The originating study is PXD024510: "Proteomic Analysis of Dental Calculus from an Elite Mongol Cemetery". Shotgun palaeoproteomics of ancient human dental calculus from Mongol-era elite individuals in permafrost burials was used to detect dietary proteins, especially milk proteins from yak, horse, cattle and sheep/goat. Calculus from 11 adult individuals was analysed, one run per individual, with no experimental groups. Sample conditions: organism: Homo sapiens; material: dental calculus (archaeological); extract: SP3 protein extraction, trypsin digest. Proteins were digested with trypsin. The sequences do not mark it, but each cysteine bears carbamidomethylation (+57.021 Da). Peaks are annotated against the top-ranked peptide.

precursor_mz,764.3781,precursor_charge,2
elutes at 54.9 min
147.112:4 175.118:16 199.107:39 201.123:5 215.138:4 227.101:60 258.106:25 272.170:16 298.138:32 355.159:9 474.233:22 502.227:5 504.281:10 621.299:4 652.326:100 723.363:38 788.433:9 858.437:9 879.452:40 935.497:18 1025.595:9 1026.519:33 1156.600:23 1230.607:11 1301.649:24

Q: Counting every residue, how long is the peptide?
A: It has 15 residues.

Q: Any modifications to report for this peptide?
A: No, none.

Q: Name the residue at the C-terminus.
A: K, that is, lysine.

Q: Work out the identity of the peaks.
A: 147.112: y1 +K, 652.326: y6, 723.363: y7 +A, 879.452: y9 +GV, 1026.519: y10 +F, 1230.607: y12 +GF, 1301.649: y13 +A, 227.101: b2 +PE, 298.138: b3 +A, 355.159: b4 +G, 502.227: b5 +F, 199.107: a2, 474.233: a5, 258.106: int. EAG

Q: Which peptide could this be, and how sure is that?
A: PEAGFFGVAPGTSYK
ID confidence: secure
Other contenders: none in contention

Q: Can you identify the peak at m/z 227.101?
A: The peak at m/z 227.101 is assigned to b2, which represents the first 2 residues (PE), charge 1+.

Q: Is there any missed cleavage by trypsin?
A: None.

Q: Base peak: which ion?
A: m/z 652.326 is assigned as y6, that is, the last 6 residues (PGTSYK), charge 1+.

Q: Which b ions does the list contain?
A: b2, b3, b4 and b5.